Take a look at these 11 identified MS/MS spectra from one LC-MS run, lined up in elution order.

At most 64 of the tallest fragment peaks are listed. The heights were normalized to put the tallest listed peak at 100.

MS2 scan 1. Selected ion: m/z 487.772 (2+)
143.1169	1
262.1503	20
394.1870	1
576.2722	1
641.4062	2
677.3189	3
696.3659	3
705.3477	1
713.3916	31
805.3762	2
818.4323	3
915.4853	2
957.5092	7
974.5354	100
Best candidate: RLVAASDSR
Match confidence: 0.90
Not ruled out: nothing close
Molecular formula: C39H71N15O14
Calculated mass: 973.5305 Da
Precursor neutral mass: 973.529 Da
Stretches of unproven order: V3-D7, S8-R9
Peaks accounted for:
974.5354 prec+
713.3916 b7+
262.1503 y2+
696.3659 b7-NH3+
818.4323 y8+
705.3477 y7+

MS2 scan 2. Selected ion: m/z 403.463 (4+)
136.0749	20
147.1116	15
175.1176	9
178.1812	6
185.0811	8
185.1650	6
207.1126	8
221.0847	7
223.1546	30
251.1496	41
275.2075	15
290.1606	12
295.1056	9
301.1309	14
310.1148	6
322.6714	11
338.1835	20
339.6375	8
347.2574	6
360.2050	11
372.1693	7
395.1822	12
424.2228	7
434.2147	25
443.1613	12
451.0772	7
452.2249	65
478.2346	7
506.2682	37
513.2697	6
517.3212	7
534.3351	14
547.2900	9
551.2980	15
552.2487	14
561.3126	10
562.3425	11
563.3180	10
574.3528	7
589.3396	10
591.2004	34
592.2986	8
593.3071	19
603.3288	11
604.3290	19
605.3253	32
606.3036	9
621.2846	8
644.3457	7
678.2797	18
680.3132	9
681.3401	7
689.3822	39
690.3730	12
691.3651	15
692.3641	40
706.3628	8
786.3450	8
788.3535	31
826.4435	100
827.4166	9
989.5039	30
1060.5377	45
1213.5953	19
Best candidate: HISNVAYHGDLEKK
Match confidence: 0.99
Not ruled out: nothing close
Molecular formula: C71H111N21O22
Calculated mass: 1609.8213 Da
Organism: Drosophila melanogaster
Precursor neutral mass: 1609.823 Da
Stretches of unproven order: H1-I2, G9-E12
Peaks accounted for:
826.4435 y7+
452.2249 b4+
1060.5377 y9+
251.1496 b2+
689.3822 y6+
989.5039 y8+
223.1546 a2+
434.2147 b4-H2O+
338.1835 b3+
136.0749 immonium Y
604.3290 b6-H2O+
147.1116 y1+
275.2075 y2+
551.2980 b5+
301.1309 internal YH
372.1693 internal AYH
310.1148 internal HGD

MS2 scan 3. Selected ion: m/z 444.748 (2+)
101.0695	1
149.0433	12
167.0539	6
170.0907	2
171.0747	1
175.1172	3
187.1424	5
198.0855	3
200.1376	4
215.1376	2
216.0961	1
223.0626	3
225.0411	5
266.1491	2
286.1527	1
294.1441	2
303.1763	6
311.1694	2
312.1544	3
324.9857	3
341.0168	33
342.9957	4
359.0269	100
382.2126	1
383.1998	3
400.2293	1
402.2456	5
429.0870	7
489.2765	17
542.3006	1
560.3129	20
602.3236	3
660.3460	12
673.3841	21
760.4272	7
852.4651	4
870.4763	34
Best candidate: QSLASVGAR
Match confidence: 0.99
Not ruled out: nothing close
Molecular formula: C36H65N13O13
Calculated mass: 887.4825 Da
Organism: Drosophila melanogaster
Precursor neutral mass: 887.481 Da
Stretches of unproven order: G7-A8
Peaks accounted for:
560.3129 y6+
489.2765 y5+
760.4272 y8+
303.1763 y3+
402.2456 y4+
198.0855 b2-H2O+
312.1544 b3-NH3+
175.1172 y1+
311.1694 b3-H2O+
216.0961 b2+
542.3006 y6-H2O+
101.0695 a1+
286.1527 y3-NH3+

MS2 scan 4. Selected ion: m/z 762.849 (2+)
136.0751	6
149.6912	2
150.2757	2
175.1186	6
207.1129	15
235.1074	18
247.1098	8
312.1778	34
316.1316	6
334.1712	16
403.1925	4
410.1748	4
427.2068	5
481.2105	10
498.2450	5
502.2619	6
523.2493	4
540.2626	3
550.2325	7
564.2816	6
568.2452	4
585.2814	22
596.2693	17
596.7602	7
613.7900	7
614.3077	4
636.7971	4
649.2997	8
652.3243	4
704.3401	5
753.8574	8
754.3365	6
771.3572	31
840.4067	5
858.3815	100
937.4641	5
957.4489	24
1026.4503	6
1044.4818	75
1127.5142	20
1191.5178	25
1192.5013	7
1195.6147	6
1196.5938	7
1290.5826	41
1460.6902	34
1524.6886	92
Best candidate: AYVM[Oxidation]SVSWSADHR
Match confidence: 0.99
Not ruled out: nothing close
Molecular formula: C66H97N19O21S
Calculated mass: 1523.6827 Da
Organism: Drosophila melanogaster
Precursor neutral mass: 1523.683 Da
Stretches of unproven order: A1-Y2
Peaks accounted for:
858.3815 y7+
1524.6886 prec+
1044.4818 y9+
1290.5826 y11+
312.1778 y2+
771.3572 y6+
1191.5178 y10+
957.4489 y8+
585.2814 y5+
1127.5142 y10-CH4SO+
235.1074 b2+
596.2693 y10++
334.1712 b3+
207.1129 a2+
481.2105 b4+
247.1098 internal VM[Oxidation]
649.2997 b6-H2O+
753.8574 prec-H2O++
550.2325 b5-H2O+
175.1186 y1+
136.0751 immonium Y
754.3365 b7+
498.2450 y4+
427.2068 y3+
636.7971 y11-H2O++
568.2452 b5+
410.1748 y3-NH3+

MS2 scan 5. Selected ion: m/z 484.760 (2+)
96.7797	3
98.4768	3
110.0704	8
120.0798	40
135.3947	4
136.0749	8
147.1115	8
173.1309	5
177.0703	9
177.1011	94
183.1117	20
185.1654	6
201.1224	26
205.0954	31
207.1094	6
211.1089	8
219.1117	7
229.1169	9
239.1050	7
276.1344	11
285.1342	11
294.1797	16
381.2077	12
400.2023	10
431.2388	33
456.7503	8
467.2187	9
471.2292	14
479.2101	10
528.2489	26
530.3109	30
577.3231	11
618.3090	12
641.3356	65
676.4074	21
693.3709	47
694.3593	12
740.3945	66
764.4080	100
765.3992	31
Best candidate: EVVLM[Oxidation]SFK
Match confidence: 0.99
Not ruled out: nothing close
Molecular formula: C44H73N9O13S
Calculated mass: 967.5049 Da
Organism: Drosophila melanogaster
Precursor neutral mass: 967.505 Da
Stretches of unproven order: E1-V2
Peaks accounted for:
740.3945 y6+
641.3356 y5+
120.0798 immonium F
201.1224 a2+
528.2489 y4+
294.1797 y2+
381.2077 y3+
229.1169 b2+
147.1115 y1+
211.1089 b2-H2O+
Probably co-isolated: GFAYVHFK/2 at m/z 484.75, with b2+ 205.0954, b3+ 276.1344, y3+ 431.2388, y5+ 693.3709, y6+ 764.4080

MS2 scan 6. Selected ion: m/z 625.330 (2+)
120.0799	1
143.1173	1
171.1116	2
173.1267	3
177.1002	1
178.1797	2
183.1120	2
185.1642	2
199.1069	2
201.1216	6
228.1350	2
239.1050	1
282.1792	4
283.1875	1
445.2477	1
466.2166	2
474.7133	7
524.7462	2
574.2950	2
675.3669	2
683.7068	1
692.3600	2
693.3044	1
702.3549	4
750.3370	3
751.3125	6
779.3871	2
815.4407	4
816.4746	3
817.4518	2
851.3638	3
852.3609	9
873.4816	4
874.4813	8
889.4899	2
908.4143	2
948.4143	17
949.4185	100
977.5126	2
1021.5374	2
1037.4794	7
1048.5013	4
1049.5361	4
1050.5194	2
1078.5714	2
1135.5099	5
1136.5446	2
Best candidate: LSSFLQEAAQR
Match confidence: 0.90
Not ruled out: nothing close
Molecular formula: C54H88N16O18
Calculated mass: 1248.6463 Da
Precursor neutral mass: 1248.645 Da
Stretches of unproven order: L1-S2, S3-F4, A8-R11
Peaks accounted for:
201.1216 b2+
702.3549 y6+
1049.5361 y9+
815.4407 y7+
173.1267 a2+
183.1120 b2-H2O+
574.2950 y5+
445.2477 y4+
120.0799 immonium F

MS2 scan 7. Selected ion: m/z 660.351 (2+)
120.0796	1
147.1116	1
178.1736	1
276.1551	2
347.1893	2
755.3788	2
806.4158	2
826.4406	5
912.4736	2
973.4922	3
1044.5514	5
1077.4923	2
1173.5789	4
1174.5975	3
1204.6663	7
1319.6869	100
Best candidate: DRLEGLAAFAEK
Match confidence: 0.90
Not ruled out: nothing close
Molecular formula: C58H94N16O19
Calculated mass: 1318.6881 Da
Organism: Drosophila melanogaster
Precursor neutral mass: 1318.687 Da
Stretches of unproven order: R2-A8
Peaks accounted for:
1319.6869 prec+
1204.6663 y11+
826.4406 b8+
1044.5514 b10+
1173.5789 b11+
973.4922 b9+
347.1893 y3+
276.1551 y2+
120.0796 immonium F
147.1116 y1+

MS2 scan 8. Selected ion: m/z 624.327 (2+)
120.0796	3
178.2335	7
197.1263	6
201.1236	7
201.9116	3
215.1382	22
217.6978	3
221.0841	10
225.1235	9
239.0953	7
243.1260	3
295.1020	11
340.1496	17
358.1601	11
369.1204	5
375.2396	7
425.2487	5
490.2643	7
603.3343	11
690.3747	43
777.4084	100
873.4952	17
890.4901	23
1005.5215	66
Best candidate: ELDLSSLDSIR
Match confidence: 0.99
Not ruled out: nothing close
Molecular formula: C52H90N14O21
Calculated mass: 1246.6405 Da
Precursor neutral mass: 1246.639 Da
Stretches of unproven order: E1-L2, S9-R11
Peaks accounted for:
777.4084 y7+
1005.5215 y9+
690.3747 y6+
890.4901 y8+
215.1382 a2+
340.1496 b3-H2O+
603.3343 y5+
358.1601 b3+
225.1235 b2-H2O+
375.2396 y3+
490.2643 y4+
201.1236 internal LS

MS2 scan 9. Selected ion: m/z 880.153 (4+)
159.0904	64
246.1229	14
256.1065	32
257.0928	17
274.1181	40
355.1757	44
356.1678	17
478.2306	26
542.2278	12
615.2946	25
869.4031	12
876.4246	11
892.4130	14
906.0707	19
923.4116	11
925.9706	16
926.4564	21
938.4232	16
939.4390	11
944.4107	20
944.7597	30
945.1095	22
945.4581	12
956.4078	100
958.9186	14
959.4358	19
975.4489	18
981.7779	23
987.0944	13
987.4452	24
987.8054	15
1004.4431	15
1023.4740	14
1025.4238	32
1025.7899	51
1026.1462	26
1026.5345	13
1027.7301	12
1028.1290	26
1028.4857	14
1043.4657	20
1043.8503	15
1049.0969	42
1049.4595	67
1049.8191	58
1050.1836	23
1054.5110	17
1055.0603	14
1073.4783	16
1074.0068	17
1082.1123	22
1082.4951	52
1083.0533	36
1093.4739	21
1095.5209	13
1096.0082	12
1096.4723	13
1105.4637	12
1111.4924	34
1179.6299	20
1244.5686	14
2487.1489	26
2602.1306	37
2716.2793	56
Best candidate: WSVADQDLDDNLTKDEFTAFLHPEDHPSM[Oxidation]K
Match confidence: 0.90
Not ruled out: nothing close
Molecular formula: C154H225N39O54S
Calculated mass: 3516.5780 Da
Organism: Drosophila melanogaster
Precursor neutral mass: 3516.583 Da
Stretches of unproven order: W1-S2, V3-D7, L8-D9, D10-L12, T13-K14, D15-E16, F17-L21, P23-D25, P27-K30
Peaks accounted for:
956.4078 y8+
159.0904 immonium W
2716.2793 y23+
355.1757 b3-H2O+
274.1181 b2+
256.1065 b2-H2O+
478.2306 y4+
615.2946 y5+
1093.4739 y9+
1073.4783 y18++
892.4130 y15-H2O++
958.9186 y16++
246.1229 a2+
1244.5686 y21++
923.4116 b16++

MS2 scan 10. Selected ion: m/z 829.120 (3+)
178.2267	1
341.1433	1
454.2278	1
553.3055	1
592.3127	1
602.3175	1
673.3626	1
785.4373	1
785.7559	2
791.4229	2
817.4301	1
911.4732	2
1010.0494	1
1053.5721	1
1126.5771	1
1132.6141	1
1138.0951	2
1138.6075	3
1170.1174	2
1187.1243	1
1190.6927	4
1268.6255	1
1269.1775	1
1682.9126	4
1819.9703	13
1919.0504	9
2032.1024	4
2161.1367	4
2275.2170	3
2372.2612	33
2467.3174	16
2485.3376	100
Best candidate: LPNELVHTYLDTIGRPVVSFSK
Match confidence: 0.90
Not ruled out: nothing close
Molecular formula: C114H181N29O33
Calculated mass: 2484.3377 Da
Precursor neutral mass: 2484.338 Da
Stretches of unproven order: L5-H7, Y9-D11, T12-P16, V18-S21
Peaks accounted for:
2485.3376 prec+
2372.2612 y21+
1819.9703 b16+
1919.0504 b17+
2161.1367 y19+
1682.9126 y15+
2032.1024 y18+
1190.6927 y11+
2275.2170 y20+
1138.0951 y20++
1170.1174 b21++
791.4229 y14++
454.2278 b4+
785.4373 b7-H2O+
341.1433 internal PNE

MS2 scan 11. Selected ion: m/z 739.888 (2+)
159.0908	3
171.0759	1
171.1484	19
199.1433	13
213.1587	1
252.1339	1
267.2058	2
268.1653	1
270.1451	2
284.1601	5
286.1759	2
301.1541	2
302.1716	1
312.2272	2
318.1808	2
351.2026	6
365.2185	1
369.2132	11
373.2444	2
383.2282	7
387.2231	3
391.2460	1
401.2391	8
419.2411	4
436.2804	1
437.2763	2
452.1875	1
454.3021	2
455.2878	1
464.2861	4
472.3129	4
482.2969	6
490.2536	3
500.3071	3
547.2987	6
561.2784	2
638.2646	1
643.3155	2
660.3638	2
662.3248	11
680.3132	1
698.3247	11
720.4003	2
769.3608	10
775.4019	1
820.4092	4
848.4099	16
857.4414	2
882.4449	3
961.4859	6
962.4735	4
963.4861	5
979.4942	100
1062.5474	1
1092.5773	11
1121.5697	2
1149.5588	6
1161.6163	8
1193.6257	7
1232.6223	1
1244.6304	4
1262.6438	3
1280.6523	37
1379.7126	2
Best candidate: VFFDITIGGEPAGR
Match confidence: 0.90
Not ruled out: nothing close
Molecular formula: C68H103N17O20
Calculated mass: 1477.7565 Da
Organism: Drosophila melanogaster
Precursor neutral mass: 1477.761 Da
Stretches of unproven order: F3-I5, T6-I7, G8-R14
Peaks accounted for:
643.3155 y7+
1379.7126 y13+
857.4414 y9+
1232.6223 y12+

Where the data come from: The analysed material came from Drosophila melanogaster. Affinity purification coupled to mass spectrometry was used to identify proteins associated with four Polycomb Response Element DNA-binding factors (Combgap, Psq, Zeste and Adf1) in Drosophila. Nuclear extracts from S2 cells were immunoprecipitated with polyclonal antibodies against each factor or with non-immune rabbit IgG as a control, each in triplicate. Conditions of this sample: strain: S2 cells; material: nuclear extract; extract: immunoprecipitation eluate. Peptides were generated by digestion with trypsin. For these measurements the instrument was Orbitrap Fusion Lumos.